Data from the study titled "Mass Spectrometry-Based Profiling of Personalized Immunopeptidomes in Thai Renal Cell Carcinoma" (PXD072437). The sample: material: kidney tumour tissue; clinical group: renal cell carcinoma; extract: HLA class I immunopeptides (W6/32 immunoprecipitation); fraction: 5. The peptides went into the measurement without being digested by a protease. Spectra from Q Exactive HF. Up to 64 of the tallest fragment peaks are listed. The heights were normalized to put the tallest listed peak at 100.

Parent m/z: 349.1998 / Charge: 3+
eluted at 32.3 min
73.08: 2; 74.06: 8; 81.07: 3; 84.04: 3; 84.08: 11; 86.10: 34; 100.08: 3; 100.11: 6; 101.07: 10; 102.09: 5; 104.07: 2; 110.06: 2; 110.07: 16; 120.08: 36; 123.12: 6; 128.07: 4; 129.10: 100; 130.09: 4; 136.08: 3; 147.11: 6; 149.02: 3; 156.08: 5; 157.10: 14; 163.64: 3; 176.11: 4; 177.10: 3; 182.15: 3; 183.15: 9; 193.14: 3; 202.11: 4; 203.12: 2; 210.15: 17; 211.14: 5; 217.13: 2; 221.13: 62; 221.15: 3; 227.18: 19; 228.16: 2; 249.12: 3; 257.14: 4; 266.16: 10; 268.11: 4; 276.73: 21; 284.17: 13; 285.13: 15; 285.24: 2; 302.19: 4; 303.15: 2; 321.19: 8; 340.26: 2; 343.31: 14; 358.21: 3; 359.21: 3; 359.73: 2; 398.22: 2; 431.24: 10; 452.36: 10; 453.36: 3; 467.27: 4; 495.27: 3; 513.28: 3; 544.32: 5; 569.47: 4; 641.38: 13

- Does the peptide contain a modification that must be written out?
  The answer is no.

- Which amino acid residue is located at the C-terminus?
  Lysine [K].

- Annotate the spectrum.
  147.11 = y(1) | 74.06 = y(1)^2 | 284.17 = y(2) | 431.24 = y(3) | 544.32 = y(4) | 641.38 = y(5) | 321.19 = y(5)^2 | 157.10 = b(2) | 130.09 = y(1)-NH3 | 266.16 = y(2)-H2O | 129.10 = a(2) | 183.15 = int. PI-CO | 211.14 = int. PI | 221.13 = int. TF-CO | 249.12 = int. TF | 257.14 = int. FH-CO | 285.13 = int. FH | 358.21 = int. FPI | 398.22 = int. IFH | 495.27 = int. PIFH | 84.08 = K-NH3 immonium | 86.10 = L/I immonium | 110.07 = H immonium | 120.08 = F immonium

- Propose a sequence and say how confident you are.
  GVTFPIFHK (very strong)